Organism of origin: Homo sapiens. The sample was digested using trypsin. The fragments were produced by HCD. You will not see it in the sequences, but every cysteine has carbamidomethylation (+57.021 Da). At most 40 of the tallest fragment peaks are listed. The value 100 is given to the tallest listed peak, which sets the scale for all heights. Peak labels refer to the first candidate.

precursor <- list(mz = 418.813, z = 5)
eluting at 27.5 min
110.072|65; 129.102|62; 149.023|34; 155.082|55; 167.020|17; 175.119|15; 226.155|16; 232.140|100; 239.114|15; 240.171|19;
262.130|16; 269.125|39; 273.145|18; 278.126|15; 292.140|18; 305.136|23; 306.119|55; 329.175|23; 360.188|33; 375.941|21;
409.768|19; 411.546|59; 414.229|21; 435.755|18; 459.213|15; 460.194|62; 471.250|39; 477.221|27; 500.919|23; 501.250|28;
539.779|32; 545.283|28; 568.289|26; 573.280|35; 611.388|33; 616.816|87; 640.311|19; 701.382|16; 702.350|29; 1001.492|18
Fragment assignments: 175.119 -> y1 +R, 232.140 -> y2 +G, 329.175 -> y6(2+), 414.229 -> y8(2+) +GL, 471.250 -> y9(2+) +N, 539.779 -> y10(2+) +H, 360.188 -> y10(3+), 568.289 -> y11(2+) +G, 616.816 -> y12(2+) +P, 411.546 -> y12(3+), 702.350 -> y14(2+) +GN, 500.919 -> y15(3+) +P, 477.221 -> b5, 239.114 -> b5(2+), 640.311 -> y6-NH3, 305.136 -> b3-H2O, 306.119 -> b3-NH3, 459.213 -> b5-H2O, 460.194 -> b5-NH3, 573.280 -> b6-NH3, 155.082 -> int(PG), 269.125 -> int(PGN), 292.140 -> int(GHP), 110.072 -> immonium H, 501.250 -> y15(3+) M+1
Sequence: QGHPGIPGNPGHNGLPGRDGR - 0.99
Mods: none | Bonds covered: 11 of 20 | Order not shown by the fragments: Q1-G5, G8-N9, G14-L15, P16-D19